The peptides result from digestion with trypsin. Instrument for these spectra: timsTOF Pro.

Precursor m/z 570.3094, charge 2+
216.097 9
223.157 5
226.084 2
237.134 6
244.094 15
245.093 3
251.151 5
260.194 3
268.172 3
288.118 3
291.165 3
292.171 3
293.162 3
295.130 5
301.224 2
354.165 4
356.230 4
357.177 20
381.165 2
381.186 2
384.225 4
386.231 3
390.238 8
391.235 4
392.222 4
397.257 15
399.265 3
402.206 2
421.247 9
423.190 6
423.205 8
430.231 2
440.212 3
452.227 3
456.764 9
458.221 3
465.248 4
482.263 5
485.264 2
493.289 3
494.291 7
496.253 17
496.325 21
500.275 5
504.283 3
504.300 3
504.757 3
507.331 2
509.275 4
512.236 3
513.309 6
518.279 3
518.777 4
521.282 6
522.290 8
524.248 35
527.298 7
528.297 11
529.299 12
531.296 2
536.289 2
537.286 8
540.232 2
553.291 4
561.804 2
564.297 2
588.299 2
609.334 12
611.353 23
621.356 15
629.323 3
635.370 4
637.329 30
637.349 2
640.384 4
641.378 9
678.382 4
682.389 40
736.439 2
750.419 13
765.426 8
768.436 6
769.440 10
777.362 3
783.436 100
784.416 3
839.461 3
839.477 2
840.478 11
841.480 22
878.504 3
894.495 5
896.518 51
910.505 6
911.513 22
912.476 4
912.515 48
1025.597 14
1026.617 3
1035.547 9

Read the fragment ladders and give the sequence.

Precursor: m/z 570.3094; charge: 2+; neutral mass: 1138.604 Da.

y ladder (C-terminus first), start = water + proton (19.018):
y2 260.194: +241.176 = maybe K + L/I; order not shown
y3 397.257: +137.063 = H
y4 496.325: +99.068 = V
y5 611.353: +115.028 = D
y6 682.389: +71.036 = A
y7 783.436: +101.047 = T
y8 896.518: +113.082 = L/I
Last y ion to whole peptide (MH+): 243.09 = maybe D + Q, or E + N, or G + W; order not shown

b ions in order from the N-terminus, measured from a proton (1.007):
b2 244.094: +243.087 = maybe D + Q, or E + N, or G + W; order not shown
b3 357.177: +113.083 = L/I
b4 458.221: +101.044 = T

Sequence with mass gaps: (243.087 Da)LTADVH(241.176 Da). Each L may be isoleucine.

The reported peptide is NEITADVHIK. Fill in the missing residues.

The gap of 243.087 is NE, calculated 243.086.
The gap of 241.176 is IK, calculated 241.179.
The peptide's calculated mass is 1138.598 Da.

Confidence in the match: 99%
Peak annotations:
216.097,a(2)
226.084,b(2)-H2O
244.094,b(2)
260.194,y(2)
288.118,TAD internal
357.177,b(3)
392.222,y(7)++
397.257,y(3)
430.231,a(4)
440.212,b(4)-H2O
458.221,b(4)
465.248,DVHI internal
496.325,y(4)
504.283,y(9)-H2O++
512.236,b(5)-NH3
611.353,y(5)
682.389,y(6)
765.426,y(7)-H2O
783.436,y(7)
878.504,y(8)-H2O
896.518,y(8)
Looks chimeric with: ILAAQLHVGSK (2+), giving y(3) 291.165, y(7) 768.436, y(8) 839.477, y(9) 910.505